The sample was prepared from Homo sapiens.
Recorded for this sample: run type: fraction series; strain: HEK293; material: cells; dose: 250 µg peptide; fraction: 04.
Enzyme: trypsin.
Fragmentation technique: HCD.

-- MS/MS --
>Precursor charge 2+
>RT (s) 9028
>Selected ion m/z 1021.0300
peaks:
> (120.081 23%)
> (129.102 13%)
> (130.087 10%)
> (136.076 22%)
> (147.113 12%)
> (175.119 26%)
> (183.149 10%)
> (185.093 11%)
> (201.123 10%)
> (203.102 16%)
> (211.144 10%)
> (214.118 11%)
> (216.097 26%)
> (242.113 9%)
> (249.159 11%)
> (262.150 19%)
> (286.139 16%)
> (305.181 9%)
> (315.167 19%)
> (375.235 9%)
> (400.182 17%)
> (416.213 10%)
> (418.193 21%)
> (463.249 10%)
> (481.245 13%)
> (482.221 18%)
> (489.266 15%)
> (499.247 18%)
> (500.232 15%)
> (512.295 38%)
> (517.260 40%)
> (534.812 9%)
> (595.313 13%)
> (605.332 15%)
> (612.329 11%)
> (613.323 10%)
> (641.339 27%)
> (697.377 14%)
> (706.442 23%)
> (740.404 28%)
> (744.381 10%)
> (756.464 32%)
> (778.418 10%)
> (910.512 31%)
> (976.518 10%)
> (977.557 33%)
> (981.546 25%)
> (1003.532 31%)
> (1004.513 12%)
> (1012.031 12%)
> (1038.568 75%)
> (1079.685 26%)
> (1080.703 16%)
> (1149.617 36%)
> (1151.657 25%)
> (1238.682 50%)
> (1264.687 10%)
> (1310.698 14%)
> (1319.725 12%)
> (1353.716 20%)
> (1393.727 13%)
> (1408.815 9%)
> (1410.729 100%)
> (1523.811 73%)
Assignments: [(175.119, "y(1)"), (262.150, "y(2)"), (375.235, "y(3)"), (512.295, "y(4)"), (641.339, "y(5)"), (740.404, "y(6)"), (910.512, "y(8)"), (981.546, "y(9)"), (1038.568, "y(10)"), (1151.657, "y(11)"), (1238.682, "y(12)"), (1353.716, "y(13)"), (1410.729, "y(14)"), (1523.811, "y(15)"), (203.102, "b(2)"), (418.193, "b(4)"), (517.260, "b(5)"), (185.093, "b(2)-H2O"), (286.139, "b(3)-H2O"), (400.182, "b(4)-H2O"), (499.247, "b(5)-H2O"), (500.232, "b(5)-NH3"), (612.329, "b(6)-H2O"), (613.323, "b(6)-NH3"), (489.266, "a(5)"), (1012.031, "parent-NH3(2+)"), (201.123, "internal SL"), (214.118, "internal NV"), (216.097, "internal TN"), (315.167, "internal TNV"), (416.213, "internal TTNV")]
Call: TTTNVLGDSLGAGIVEHLSR as its M+1 isotope - 90%
PTMs: none | Elemental formula: C86H146N26O31 | Theoretical neutral mass: 2039.0647 Da | Matched intensity: 61% | Cleavages seen: 16 of 19 | Residues the ladder does not order: T3-N4, G13-I14